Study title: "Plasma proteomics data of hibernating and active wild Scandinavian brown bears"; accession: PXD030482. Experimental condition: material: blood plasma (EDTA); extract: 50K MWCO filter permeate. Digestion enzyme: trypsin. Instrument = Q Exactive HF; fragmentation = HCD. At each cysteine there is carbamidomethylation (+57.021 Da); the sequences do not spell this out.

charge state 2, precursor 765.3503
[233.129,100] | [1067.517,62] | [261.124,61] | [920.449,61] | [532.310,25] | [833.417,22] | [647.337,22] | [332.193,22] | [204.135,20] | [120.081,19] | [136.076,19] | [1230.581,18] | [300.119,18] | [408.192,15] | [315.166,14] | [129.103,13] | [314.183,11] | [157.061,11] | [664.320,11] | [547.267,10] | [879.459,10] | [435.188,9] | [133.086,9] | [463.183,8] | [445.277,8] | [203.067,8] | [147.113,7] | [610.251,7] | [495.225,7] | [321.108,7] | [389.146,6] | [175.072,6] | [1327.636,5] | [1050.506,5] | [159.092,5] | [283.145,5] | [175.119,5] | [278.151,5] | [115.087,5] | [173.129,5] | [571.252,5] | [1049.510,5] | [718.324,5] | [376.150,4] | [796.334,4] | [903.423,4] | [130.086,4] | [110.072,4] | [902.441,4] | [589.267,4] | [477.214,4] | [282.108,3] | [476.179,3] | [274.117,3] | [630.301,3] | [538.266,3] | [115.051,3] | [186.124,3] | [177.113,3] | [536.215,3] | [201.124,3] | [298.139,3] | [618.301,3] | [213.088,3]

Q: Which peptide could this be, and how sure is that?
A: SDPYFSWDSLQGK, 99%

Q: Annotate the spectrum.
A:
147.11 → y1
204.14 → y2
332.19 → y3
445.28 → y4
532.31 → y5
647.34 → y6
833.42 → y7
920.45 → y8
1067.52 → y9
1230.58 → y10
1327.64 → y11
664.32 → y11(2+)
203.07 → b2
300.12 → b3
463.18 → b4
610.25 → b5
129.10 → y1-H2O
130.09 → y1-NH3
186.12 → y2-H2O
314.18 → y3-H2O
315.17 → y3-NH3
902.44 → y8-H2O
903.42 → y8-NH3
1049.51 → y9-H2O
282.11 → b3-H2O
175.07 → a2
435.19 → a4
173.13 → SL-CO internal
201.12 → SL internal
213.09 → DP internal
233.13 → PY-CO internal
261.12 → PY internal
274.12 → SW internal
376.15 → DPY internal
389.15 → SWD internal
408.19 → PYF internal
476.18 → SWDS internal
495.23 → PYFS internal
536.22 → FSWD internal
796.33 → PYFSWD internal
120.08 → immonium F
136.08 → immonium Y
159.09 → immonium W
1050.51 → y9-H2O iso1

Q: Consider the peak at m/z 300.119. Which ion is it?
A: The m/z 300.119 peak is b3, meaning the first 3 residues (SDP), charge 1+.